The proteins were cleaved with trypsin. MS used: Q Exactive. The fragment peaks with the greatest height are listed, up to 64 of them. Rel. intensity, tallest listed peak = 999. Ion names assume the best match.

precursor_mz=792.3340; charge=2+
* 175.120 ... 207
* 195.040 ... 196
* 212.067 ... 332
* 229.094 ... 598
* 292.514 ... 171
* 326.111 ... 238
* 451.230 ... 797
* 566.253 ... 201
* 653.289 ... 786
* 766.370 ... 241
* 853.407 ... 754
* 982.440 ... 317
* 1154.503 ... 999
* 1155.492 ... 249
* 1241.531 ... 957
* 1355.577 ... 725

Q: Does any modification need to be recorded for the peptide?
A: None to report.

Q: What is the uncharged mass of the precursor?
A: Mass (neutral) 1582.653 Da, computed as (m/z − 1.00728) × 2.

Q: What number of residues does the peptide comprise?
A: Peptide length = 14 residues.

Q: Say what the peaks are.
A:
175.120 y1+
212.067 b2-NH3+
229.094 b2+
326.111 b3-NH3+
451.230 y3+
566.253 y4+
653.289 y5+
766.370 y6+
853.407 y7+
982.440 y8+
1154.503 y10+
1241.531 y11+
1355.577 y12+

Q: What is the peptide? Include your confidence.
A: NNNSGDESLSDFER
Certainty: very high, 99%
Also possible: none close

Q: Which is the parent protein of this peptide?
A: Prolyl 4-hydroxylase alpha subunit domain-containing protein (THAPSDRAFT_2826, B8BVG2, Thalassiosira pseudonana), residues 84 to 97.